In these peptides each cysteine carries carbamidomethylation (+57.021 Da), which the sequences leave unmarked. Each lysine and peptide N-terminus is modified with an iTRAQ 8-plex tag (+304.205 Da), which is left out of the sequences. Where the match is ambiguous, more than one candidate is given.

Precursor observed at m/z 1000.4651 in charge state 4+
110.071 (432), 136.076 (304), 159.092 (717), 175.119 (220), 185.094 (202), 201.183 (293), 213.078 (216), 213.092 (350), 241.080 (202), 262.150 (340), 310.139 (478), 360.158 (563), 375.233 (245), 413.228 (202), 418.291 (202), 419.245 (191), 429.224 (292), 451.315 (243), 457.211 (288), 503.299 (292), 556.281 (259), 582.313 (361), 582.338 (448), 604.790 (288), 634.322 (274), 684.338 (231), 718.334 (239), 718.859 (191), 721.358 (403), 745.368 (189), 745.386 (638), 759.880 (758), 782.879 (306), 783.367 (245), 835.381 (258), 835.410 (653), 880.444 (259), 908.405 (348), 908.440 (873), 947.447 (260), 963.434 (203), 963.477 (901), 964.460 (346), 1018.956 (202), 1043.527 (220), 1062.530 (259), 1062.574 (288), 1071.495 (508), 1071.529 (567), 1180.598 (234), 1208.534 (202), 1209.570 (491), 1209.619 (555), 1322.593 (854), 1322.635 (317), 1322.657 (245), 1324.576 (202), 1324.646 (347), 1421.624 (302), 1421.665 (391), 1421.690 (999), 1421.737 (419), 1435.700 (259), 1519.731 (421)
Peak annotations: 175.12 [y1 +R] | 262.15 [y2 +S] | 375.23 [y3 +L] | 503.30 [y4 +Q] | 634.32 [y5 +M] | 721.36 [y6 +S] | 835.41 [y7 +N] | 963.48 [y8 +Q] | 1062.53 [y9 +V] | 1209.62 [y10 +F] | 1324.65 [y11 +D] | 1421.69 [y12 +P] | 759.88 [y13++ +P] | 582.31 [b3 +GGY] | 745.39 [b4 +Y] | 908.44 [b5 +Y] | 1071.50 [b6 +Y] | 604.79 [b7++ +H] | 1322.59 [b8 +N] | 1435.70 [b9 +L] | 782.88 [b10++ +E] | 1018.96 [b15++] | 310.14 [int PPD] | 360.16 [int PDF] | 457.21 [int PPDF] | 556.28 [int PPDFV] | 684.34 [int PPDFVQ] | 110.07 [H immonium] | 136.08 [Y immonium] | 159.09 [W immonium]
What it could be:
  GGYYYYHNLETQEGGWEEPPDFVQNSMQLSR (99%)
Monoisotopic mass: 3997.8160 Da; Bonds covered: 22 of 30; Protein: IQ motif containing GTPase activating protein 1 (IQGAP1, A0ABI7Y4J9); Taxon: Felis catus; Precursor neutral mass: 3997.831 Da; Residues the ladder does not order: G1-Y3, T11-G15, W16-E18

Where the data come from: Species sampled: Felis catus. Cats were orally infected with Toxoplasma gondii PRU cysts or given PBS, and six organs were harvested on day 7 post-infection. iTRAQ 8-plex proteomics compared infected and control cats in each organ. Sample details: time: 7 days post-infection. The digestion used trypsin. The instrument in this experiment was TripleTOF 5600.